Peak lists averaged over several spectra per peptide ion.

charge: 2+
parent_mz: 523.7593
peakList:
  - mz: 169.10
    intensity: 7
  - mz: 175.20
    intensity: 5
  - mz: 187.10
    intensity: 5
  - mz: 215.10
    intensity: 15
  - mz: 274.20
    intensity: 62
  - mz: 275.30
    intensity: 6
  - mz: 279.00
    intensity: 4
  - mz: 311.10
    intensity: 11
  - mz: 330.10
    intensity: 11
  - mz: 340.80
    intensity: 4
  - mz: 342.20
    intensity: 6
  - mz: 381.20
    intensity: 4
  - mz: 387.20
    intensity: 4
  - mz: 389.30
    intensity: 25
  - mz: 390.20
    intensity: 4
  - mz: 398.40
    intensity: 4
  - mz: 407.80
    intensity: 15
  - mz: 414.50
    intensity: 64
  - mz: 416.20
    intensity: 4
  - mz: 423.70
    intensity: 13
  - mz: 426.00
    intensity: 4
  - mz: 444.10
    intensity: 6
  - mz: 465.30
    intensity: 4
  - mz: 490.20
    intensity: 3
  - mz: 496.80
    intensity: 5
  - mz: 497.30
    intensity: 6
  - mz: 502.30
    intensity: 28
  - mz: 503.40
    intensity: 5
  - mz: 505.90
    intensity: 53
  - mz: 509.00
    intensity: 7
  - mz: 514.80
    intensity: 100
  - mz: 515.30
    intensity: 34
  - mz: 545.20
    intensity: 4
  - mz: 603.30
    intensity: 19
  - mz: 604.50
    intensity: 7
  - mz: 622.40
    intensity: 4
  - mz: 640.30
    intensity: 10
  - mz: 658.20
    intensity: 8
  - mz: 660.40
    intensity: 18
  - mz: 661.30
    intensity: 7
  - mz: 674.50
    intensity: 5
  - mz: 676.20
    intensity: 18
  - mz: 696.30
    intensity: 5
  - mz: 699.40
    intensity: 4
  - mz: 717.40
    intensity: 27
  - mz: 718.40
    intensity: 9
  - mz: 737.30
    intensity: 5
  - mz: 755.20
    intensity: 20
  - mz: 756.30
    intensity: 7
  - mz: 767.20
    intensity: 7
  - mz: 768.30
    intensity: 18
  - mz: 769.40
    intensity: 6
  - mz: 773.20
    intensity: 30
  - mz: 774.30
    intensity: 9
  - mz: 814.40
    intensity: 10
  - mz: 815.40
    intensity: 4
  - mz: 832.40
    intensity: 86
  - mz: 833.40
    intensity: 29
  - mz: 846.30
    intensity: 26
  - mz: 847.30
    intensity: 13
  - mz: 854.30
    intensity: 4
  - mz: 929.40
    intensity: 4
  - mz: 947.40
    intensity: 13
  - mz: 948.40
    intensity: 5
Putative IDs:
- VDDGGTLDVR (very strong)
Modifications: none
Organism: Escherichia coli
Stretches of unproven order: none
Peak assignments: 175.20: y1; 187.10: a2; 215.10: b2; 274.20: y2; 330.10: b3; 387.20: b4; 389.30: y3; 390.20: y3 M+1; 407.80: y8-H2O(2+); 416.20: a5; 444.10: b5; 502.30: y4; 503.40: y4 M+1; 514.80: precursor-H2O(2+); 545.20: b6; 603.30: y5; 640.30: b7-H2O; 658.20: b7; 660.40: y6; 661.30: y6 M+1; 699.40: y7-H2O; 717.40: y7; 718.40: y7 M+1; 773.20: b8; 774.30: b8 M+1; 814.40: y8-H2O; 832.40: y8; 833.40: y8 M+1; 854.30: b9-H2O; 929.40: y9-H2O; 947.40: y9; 948.40: y9 M+1

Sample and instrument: The sample originates from Escherichia coli. Fragmentation technique: CID. Fragment m/z values are accurate only to about 0.5.